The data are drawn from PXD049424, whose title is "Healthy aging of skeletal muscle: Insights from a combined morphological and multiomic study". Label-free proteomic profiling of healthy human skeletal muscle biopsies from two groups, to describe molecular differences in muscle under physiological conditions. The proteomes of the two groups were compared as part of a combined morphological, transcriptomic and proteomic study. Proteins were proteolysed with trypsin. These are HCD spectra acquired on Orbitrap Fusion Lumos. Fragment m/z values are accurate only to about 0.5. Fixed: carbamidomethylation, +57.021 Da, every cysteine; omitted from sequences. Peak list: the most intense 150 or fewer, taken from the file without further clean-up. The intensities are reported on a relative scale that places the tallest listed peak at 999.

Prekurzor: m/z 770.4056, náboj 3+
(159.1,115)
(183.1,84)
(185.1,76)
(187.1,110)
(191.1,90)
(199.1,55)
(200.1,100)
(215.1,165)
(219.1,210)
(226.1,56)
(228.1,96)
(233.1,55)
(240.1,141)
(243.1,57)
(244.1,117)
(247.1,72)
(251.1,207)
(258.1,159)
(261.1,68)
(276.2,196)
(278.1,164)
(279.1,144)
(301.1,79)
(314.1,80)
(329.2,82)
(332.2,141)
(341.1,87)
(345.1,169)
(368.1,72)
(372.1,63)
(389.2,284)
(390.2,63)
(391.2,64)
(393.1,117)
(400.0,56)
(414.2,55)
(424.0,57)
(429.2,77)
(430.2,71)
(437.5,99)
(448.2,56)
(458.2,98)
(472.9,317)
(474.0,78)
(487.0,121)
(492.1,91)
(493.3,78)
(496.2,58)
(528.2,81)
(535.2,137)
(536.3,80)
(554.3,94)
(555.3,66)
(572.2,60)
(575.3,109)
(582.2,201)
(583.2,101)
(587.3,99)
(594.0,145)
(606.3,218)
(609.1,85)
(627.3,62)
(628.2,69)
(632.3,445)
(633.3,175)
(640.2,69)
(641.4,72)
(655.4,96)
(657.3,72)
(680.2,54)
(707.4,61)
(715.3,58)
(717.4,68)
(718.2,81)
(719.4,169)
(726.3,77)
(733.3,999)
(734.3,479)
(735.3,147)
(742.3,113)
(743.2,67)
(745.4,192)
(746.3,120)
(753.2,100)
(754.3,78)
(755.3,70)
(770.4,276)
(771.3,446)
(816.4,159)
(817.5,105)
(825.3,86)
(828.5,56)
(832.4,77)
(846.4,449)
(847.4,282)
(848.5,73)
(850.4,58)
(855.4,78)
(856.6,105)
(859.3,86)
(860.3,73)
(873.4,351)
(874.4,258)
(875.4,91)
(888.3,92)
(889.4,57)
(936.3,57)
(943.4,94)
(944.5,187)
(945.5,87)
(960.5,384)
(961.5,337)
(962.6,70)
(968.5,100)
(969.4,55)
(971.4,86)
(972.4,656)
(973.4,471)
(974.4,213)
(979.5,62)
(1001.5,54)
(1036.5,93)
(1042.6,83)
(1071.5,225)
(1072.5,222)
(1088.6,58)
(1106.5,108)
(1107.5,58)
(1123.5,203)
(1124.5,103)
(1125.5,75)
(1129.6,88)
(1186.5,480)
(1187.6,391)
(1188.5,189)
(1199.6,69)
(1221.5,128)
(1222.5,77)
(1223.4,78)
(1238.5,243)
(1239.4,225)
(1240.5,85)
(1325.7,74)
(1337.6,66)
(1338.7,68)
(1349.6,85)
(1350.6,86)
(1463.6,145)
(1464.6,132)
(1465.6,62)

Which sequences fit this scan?
FALIHYAGVVDYNITGWLEK
Chance of being right: 0.99

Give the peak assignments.
159.1 = W immonium; 191.1 = a2; 219.1 = b2; 258.1 = y2-H2O; 276.2 = y2; 314.1 = b3-H2O; 332.2 = b3; 389.2 = y3; 390.2 = y3 isotope; 437.5 = b8 2+; 487.0 = b9 2+; 554.3 = a5; 575.3 = y4; 582.2 = b5; 583.2 = b5 isotope; 594.0 = b11 2+; 632.3 = y5; 633.3 = y5 isotope; 715.3 = y6-H2O; 717.4 = a6; 719.4 = y12 2+; 733.3 = y6; 734.3 = y6 isotope; 745.4 = b6; 746.3 = b6 isotope; 816.4 = b7; 817.5 = b7 isotope; 828.5 = y7-H2O; 846.4 = y7; 847.4 = y7 isotope; 873.4 = b8; 943.4 = y8-NH3; 944.5 = a9; 960.5 = y8; 972.4 = b9; 973.4 = b9 isotope; 1071.5 = b10; 1106.5 = y9-NH3; 1107.5 = y9-NH3 isotope; 1123.5 = y9; 1124.5 = y9 isotope; 1186.5 = b11; 1187.6 = b11 isotope; 1238.5 = y10; 1239.4 = y10 isotope; 1337.6 = y11; 1338.7 = y11 isotope; 1349.6 = b12; 1350.6 = b12 isotope; 1463.6 = b13; 1464.6 = b13 isotope

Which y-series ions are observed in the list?
y2, y3, y4, y5, y6, y7, y8, y9, y10, y11 and y12.

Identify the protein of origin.
Myosin-2 (MYH2, Q9UKX2), residues 580 to 599.

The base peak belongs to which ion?
The ion at m/z 733.3 is y6, corresponding to the last 6 residues (TGWLEK), charge 1+.

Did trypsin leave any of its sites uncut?
No site was missed.